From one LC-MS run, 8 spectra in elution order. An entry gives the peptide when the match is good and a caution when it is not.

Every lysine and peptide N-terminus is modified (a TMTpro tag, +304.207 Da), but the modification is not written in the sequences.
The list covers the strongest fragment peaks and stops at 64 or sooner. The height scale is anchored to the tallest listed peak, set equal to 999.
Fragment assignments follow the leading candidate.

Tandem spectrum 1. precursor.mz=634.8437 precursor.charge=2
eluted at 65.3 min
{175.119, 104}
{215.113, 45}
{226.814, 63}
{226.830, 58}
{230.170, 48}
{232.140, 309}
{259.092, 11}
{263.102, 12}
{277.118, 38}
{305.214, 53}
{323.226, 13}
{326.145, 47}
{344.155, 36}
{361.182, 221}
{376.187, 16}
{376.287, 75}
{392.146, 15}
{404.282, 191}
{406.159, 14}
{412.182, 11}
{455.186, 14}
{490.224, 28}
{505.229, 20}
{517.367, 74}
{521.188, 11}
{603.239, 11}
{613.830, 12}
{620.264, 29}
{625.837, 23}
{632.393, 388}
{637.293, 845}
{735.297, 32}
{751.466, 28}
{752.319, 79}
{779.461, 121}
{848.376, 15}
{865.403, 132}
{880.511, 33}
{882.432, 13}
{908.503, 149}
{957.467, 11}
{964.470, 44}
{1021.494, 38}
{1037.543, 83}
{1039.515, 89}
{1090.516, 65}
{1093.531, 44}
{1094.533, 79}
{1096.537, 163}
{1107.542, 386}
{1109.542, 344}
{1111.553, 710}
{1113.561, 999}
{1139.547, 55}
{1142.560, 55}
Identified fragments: y1+ at 175.119; y2+ at 232.140; y3+ at 361.182; y4+ at 490.224; y5+ at 637.293; y6+ at 752.319; y7+ at 865.403; b1+ at 404.282; b2+ at 517.367; b3+ at 632.393; b4+ at 779.461; b5+ at 908.503; b6+ at 1037.543; y2-NH3+ at 215.113; y3-NH3+ at 344.155; y5-NH3+ at 620.264; y6-NH3+ at 735.297; y7-NH3+ at 848.376; a1+ at 376.287; a4+ at 751.466; a5+ at 880.511; parent-H2O++ at 625.837; int EE at 259.092; int DF at 263.102; int FE at 277.118; int LDF at 376.187; int DFE at 392.146; int FEE at 406.159; int LDFE at 505.229; int DFEE at 521.188; whole tag at 305.214
Sequence: VLDFEEGR [0.99]
Mass error: -0.4 ppm
Residues the ladder does not order: none

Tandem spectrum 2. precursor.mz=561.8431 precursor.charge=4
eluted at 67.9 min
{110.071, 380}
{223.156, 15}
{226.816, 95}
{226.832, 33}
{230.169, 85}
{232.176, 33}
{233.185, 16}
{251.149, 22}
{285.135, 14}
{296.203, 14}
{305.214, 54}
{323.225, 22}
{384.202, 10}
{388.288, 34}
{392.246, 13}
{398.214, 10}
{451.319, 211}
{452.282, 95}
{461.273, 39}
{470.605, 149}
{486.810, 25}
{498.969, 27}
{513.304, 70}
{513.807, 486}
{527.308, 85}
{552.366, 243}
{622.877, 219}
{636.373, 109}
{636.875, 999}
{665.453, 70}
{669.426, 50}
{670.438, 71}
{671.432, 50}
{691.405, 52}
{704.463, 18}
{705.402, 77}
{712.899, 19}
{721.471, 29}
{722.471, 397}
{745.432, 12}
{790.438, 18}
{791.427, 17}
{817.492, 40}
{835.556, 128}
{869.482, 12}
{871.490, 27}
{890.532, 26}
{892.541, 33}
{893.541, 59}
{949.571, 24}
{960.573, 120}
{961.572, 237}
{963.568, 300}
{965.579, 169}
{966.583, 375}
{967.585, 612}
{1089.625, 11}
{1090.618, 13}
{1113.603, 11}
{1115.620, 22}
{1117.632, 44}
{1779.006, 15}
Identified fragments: y1+ at 451.319; y2+ at 552.366; y3+ at 665.453; y4+ at 722.471; y5+ at 835.556; y6++ at 486.810; b1+ at 392.246; b4++ at 513.807; b6++ at 636.875; b7++ at 705.402; b7+++ at 470.605; b9+++ at 527.308; y4-H2O+ at 704.463; int HL-CO at 223.156; int HL at 251.149; int FH at 285.135; int VFH at 384.202; H immonium at 110.071; whole tag at 305.214
Sequence: SKSDVFHLGLTK [0.99]
Mass error: -1.2 ppm
Residues the ladder does not order: K2-D4, V5-F6

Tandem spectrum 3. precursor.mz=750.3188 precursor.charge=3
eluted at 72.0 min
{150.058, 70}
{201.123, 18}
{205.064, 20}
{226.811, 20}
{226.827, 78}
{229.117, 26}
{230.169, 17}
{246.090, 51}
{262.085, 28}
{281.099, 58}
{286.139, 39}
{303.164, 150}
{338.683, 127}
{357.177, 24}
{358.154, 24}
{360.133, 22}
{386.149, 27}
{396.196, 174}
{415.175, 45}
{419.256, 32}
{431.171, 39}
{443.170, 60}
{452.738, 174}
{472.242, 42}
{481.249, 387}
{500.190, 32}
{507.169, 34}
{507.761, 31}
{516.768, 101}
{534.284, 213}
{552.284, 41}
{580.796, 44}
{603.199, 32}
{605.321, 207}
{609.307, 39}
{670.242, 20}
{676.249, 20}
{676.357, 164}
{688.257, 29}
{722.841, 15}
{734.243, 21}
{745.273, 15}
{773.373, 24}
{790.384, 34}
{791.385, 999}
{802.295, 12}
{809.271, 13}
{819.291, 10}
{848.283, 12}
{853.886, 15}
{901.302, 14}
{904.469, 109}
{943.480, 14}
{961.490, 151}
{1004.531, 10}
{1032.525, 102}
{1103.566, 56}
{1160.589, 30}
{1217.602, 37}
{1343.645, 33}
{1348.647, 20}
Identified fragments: y1+ at 150.058; y2+ at 281.099; y10+ at 901.302; b1+ at 419.256; b2+ at 534.284; b3+ at 605.321; b4+ at 676.357; b5+ at 791.385; b6+ at 904.469; b7+ at 961.490; b8+ at 1032.525; b9+ at 1103.566; b10+ at 1160.589; b11+ at 1217.602; b12+ at 1348.647; b5-H2O+ at 773.373; b7-H2O+ at 943.480; a8+ at 1004.531; int DL-CO at 201.123; int GM[Oxidation] at 205.064; int DL at 229.117; int GGM at 246.090; int GGM[Oxidation] at 262.085; int DLG at 286.139; int ADLG at 357.177
Sequence: NDAADLGAAGGMGGMGGM[Oxidation]GGMM [0.50]; or NDAADLGAAGGMGGM[Oxidation]GGMGGMM [0.45]

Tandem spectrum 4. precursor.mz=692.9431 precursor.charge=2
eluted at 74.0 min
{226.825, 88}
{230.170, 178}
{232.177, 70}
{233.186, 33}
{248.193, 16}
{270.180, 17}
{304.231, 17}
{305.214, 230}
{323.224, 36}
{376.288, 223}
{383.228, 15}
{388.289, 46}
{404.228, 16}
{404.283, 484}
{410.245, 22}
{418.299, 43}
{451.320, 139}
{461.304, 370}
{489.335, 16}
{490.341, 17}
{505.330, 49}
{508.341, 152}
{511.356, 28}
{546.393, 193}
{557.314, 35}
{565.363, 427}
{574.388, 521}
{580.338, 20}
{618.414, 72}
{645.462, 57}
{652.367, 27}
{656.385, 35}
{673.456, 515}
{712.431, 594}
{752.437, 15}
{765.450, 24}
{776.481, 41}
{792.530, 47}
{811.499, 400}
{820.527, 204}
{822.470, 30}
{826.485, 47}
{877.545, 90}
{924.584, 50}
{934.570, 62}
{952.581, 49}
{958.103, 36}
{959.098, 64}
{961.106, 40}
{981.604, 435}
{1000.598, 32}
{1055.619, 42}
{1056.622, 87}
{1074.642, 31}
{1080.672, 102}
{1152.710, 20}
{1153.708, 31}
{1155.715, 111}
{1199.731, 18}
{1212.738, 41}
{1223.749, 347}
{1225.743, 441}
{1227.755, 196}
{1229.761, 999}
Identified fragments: y1+ at 451.320; y2+ at 508.341; y3+ at 565.363; y4+ at 712.431; y5+ at 811.499; y6+ at 924.584; y7+ at 981.604; b1+ at 404.283; b2+ at 461.304; b3+ at 574.388; b4+ at 673.456; b5+ at 820.527; b6+ at 877.545; b7+ at 934.570; a1+ at 376.288; a3+ at 546.393; a4+ at 645.462; a5+ at 792.530; int GIV at 270.180; whole tag at 305.214
Sequence: VGIVFGGK [0.99]
Mass error: -1.3 ppm
Residues the ladder does not order: none

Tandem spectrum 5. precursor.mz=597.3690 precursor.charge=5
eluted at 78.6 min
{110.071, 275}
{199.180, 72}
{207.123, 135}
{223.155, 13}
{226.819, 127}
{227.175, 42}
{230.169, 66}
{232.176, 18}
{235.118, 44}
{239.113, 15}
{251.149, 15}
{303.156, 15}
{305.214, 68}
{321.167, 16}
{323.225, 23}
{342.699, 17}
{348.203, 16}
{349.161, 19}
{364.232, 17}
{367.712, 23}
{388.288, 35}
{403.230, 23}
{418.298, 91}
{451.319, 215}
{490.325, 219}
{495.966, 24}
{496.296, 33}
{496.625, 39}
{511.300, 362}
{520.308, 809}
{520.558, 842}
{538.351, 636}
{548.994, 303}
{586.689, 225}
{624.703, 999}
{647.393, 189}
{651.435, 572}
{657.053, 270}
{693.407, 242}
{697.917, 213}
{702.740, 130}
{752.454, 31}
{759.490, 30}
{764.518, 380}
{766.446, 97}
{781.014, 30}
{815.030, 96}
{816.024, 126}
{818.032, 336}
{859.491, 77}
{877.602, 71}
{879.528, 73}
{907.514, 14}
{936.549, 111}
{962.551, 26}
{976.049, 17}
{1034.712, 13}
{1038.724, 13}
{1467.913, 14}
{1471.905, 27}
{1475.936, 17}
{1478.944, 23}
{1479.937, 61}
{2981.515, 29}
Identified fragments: y1+ at 451.319; y2+ at 538.351; y3+ at 651.435; y4+ at 764.518; y5+ at 877.602; b1+ at 418.298; b3++ at 490.325; b5++ at 647.393; b6++ at 697.917; b7++ at 766.446; b7+++ at 511.300; b8+++ at 548.994; b9++ at 879.528; b9+++ at 586.689; b10++ at 936.549; b10+++ at 624.703; b11+++ at 657.053; b12+++ at 702.740; int LI-CO at 199.180; int PH-CO at 207.123; int HL-CO at 223.155; int LI at 227.175; int PH at 235.118; int TH at 239.113; int HL at 251.149; int PHI at 348.203; int NPH at 349.161; int HLI at 364.232; H immonium at 110.071; whole tag at 305.214
Sequence: LEKWQTHLINPHIILSK [0.99]
Mass error: +2.9 ppm
Residues the ladder does not order: E2-K3, W4-Q5

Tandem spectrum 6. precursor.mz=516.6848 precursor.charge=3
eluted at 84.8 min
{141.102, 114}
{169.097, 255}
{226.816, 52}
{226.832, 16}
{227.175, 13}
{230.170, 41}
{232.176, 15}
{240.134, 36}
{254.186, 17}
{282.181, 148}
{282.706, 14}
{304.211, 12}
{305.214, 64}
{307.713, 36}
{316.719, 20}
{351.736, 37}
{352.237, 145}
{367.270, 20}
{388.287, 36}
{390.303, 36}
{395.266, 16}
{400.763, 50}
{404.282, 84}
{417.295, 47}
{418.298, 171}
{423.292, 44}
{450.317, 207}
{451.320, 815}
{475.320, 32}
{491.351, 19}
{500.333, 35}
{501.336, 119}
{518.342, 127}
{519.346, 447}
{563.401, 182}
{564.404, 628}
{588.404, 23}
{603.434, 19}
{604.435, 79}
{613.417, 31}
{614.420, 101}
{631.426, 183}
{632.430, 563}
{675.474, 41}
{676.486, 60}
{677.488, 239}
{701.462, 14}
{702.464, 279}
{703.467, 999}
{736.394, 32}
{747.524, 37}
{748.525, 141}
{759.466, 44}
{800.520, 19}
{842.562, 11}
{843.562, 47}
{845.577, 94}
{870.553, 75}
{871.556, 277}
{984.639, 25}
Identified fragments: y1+ at 451.320; y2+ at 564.404; y2++ at 282.706; y3+ at 677.488; y4+ at 748.525; y5+ at 845.577; y5++ at 423.292; b1+ at 418.298; b2+ at 519.346; b3+ at 632.430; b4+ at 703.467; b5+ at 800.520; b6+ at 871.556; b7+ at 984.639; b2-H2O+ at 501.336; b3-H2O+ at 614.420; a1+ at 390.303; a2+ at 491.351; a3+ at 604.435; a4+ at 675.474; a6+ at 843.562; int AP-CO at 141.102; int AP at 169.097; int LL at 227.175; int APA at 240.134; int IAP at 282.181; int PALL at 395.266; whole tag at 305.214
Sequence: LTIAPALLK [0.99]
Mass error: +1.2 ppm
Residues the ladder does not order: none

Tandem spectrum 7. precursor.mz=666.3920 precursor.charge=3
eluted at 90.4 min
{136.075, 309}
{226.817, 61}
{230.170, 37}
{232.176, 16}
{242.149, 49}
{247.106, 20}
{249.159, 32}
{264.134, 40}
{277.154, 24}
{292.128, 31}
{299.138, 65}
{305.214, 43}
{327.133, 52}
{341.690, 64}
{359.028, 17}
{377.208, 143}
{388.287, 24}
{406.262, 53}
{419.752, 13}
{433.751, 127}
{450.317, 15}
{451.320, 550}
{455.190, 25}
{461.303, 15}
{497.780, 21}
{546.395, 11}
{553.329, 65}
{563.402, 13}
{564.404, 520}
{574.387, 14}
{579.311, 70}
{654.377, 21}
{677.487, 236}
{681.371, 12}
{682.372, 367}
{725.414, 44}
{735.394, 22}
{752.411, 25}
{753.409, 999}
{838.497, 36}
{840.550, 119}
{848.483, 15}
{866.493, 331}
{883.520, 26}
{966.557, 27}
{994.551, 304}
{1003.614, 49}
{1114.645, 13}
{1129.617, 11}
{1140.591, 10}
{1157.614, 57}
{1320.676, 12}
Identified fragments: y1+ at 451.320; y2+ at 564.404; y3+ at 677.487; y4+ at 840.550; y5+ at 1003.614; b1+ at 406.262; b2+ at 553.329; b3+ at 682.372; b4+ at 753.409; b5+ at 866.493; b6+ at 994.551; b7+ at 1157.614; b8+ at 1320.676; y2-H2O+ at 546.395; y6-NH3+ at 1114.645; b4-H2O+ at 735.394; b5-H2O+ at 848.483; b7-NH3+ at 1140.591; a3+ at 654.377; a4+ at 725.414; a5+ at 838.497; a6+ at 966.557; a7+ at 1129.617; int IQ at 242.149; int YL-CO at 249.159; int QY-CO at 264.134; int YL at 277.154; int QY at 292.128; int YY-CO at 299.138; int YY at 327.133; int QYY at 455.190; Y immonium at 136.075; whole tag at 305.214
Sequence: TFEAIQYYLLK [0.99]
Mass error: +0.6 ppm
Residues the ladder does not order: none

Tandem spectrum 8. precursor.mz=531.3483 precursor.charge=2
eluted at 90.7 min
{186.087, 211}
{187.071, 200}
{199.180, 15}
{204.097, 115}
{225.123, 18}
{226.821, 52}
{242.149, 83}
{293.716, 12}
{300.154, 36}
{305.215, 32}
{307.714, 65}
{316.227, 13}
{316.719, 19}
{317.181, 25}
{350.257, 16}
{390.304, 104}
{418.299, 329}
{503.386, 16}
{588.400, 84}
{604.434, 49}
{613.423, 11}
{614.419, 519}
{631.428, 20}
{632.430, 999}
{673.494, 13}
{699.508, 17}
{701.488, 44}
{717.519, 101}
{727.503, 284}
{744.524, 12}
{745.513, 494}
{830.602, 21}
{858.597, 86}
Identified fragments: y2+ at 204.097; y3+ at 317.181; b1+ at 418.299; b3+ at 632.430; b4+ at 745.513; b5+ at 858.597; y2-H2O+ at 186.087; y2-NH3+ at 187.071; y3-NH3+ at 300.154; b3-H2O+ at 614.419; b4-H2O+ at 727.503; a1+ at 390.304; a2+ at 503.386; a3+ at 604.434; a4+ at 717.519; a5+ at 830.602; int IQ at 242.149; whole tag at 305.215
Sequence: LITIIQG [0.85]; or ILTILQG [0.05]
Mass error: +0.3 ppm
Residues the ladder does not order: I2-T3, Q6-G7

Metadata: The digesting enzyme was trypsin. Acquired on Orbitrap Fusion Lumos.